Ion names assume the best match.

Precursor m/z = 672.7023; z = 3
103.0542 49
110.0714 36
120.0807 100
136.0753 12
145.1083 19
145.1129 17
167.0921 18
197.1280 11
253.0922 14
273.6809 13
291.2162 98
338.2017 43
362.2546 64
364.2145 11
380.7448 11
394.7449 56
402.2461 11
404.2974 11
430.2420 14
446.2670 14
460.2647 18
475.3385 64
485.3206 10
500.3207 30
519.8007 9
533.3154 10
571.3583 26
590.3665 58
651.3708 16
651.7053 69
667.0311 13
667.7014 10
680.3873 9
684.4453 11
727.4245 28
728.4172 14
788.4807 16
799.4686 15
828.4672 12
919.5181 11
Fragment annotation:
  291.22 y1
  362.25 y2
  475.34 y3
  590.37 y4
  727.42 y5
  364.21 y5 2+
  828.47 y6
  500.32 b3
  571.36 b4
  684.45 b5
  799.47 b6
  651.37 p-CH4SO 3+
  667.03 p-NH3 3+
  253.09 internal HD
  110.07 immonium H
  145.11 cleaved tag
Interpretation: (+144.10)-LLEALDEM(+15.99)LTHDIAK(+144.10)
Match confidence: high, 99%
Mods: an iTRAQ 4-plex tag on the N-terminus, oxidation on M8 and an iTRAQ 4-plex tag on K15; Intensity explained: 48%; Protein: EH domain-containing protein 2 (EHD2, Q9NZN4); Taxon: Homo sapiens; Stretches of unproven order: L1-E3, E7-L9

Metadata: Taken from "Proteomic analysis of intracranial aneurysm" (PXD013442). The sample originates from Homo sapiens. Sample conditions: material: brain vessel tissue; groups in itraq mix: control and three intracranial aneurysm subgroups (pooled). The protease here was trypsin. Spectra from LTQ Orbitrap, fragmentation method HCD.